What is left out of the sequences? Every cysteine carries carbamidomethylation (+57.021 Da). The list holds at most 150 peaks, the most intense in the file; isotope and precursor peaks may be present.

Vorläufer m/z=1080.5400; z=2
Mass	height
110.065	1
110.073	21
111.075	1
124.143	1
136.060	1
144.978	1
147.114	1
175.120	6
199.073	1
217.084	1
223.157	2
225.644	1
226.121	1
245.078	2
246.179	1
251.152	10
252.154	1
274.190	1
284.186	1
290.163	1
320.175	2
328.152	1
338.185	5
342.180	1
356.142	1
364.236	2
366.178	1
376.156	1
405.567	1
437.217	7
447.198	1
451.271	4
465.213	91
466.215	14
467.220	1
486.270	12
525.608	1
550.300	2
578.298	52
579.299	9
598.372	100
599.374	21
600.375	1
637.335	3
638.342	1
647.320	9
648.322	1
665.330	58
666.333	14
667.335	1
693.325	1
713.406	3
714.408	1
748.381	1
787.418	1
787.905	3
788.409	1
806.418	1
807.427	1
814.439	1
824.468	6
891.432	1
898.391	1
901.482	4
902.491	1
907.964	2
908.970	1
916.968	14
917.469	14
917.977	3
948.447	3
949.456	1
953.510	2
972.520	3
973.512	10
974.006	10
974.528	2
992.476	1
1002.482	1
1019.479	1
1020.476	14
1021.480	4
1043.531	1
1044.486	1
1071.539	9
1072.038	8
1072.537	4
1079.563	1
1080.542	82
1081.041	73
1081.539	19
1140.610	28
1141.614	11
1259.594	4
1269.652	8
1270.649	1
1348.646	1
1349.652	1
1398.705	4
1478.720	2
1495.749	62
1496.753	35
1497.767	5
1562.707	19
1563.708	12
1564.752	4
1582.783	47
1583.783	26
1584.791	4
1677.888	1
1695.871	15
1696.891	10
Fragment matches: y1 = 175.120, y2 = 274.190, y5 = 598.372, y6 = 713.406, y8 = 901.482, y9 = 972.520, y11 = 1140.610, y12 = 1269.652, y13 = 1398.705, y14 = 1495.749, y14(2+) = 748.381, y15 = 1582.783, y16 = 1695.871, y17(2+) = 916.968, y18(2+) = 973.512, b3 = 328.152, b4 = 465.213, b5 = 578.298, b6 = 665.330, b8 = 891.432, b9 = 1020.476, b12 = 1259.594, b15 = 1562.707, y14-17 = 1478.720, y17-18(2+) = 907.964, b4-18 = 447.198, b6-18 = 647.320, a4 = 437.217, a5 = 550.300, a6 = 637.335, a9 = 992.476, p-18(2+) = 1071.539, p(2+) = 1080.542, internal TD-18 = 199.073, internal TD = 217.084, internal IH-28 = 223.157, internal IH = 251.152, internal HLS-18 = 320.175, internal HLS = 338.185, internal IHL = 364.236, internal DIH = 366.178, internal IHLS = 451.271, imm(H) = 110.073, imm(H)+i = 111.075, internal IH+i = 252.154, b4+i = 466.215, b4+2i = 467.220, b5+i = 579.299, y5+i = 599.374, y5+2i = 600.375, a6+i = 638.342, b6-18+i = 648.322, b6+i = 666.333, b6+2i = 667.335, y6+i = 714.408, y8+i = 902.491, y17(2+)+i = 917.469, y17(2+)+2i = 917.977, y18(2+)+i = 974.006, b9+i = 1021.480, p-18(2+)+i = 1072.038, p-18(2+)+2i = 1072.537, p(2+)+i = 1081.041, p(2+)+2i = 1081.539, y11+i = 1141.614, y12+i = 1270.649, y14+i = 1496.753, y14+2i = 1497.767, b15+i = 1563.708, y15+i = 1583.783, y15+2i = 1584.791
Candidates, best first: {"[Acetyl]-GDIHLSPEEPAASTDPNIVR": "99%"}
Monoisotopic mass: 2159.0495 Da; Explained intensity: 93%; Bonds covered: 14 of 19; Source protein: Transcription initiation factor TFIID subunit 7-like (TAF7L, Q5H9L4); Protein's organism: Homo sapiens; Measured neutral mass: 2159.065 Da; Order taken from the database: G1-D2, P10-A11, S13-T14, P16-I18

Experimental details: Species: Homo sapiens. The method of fragmentation was HCD.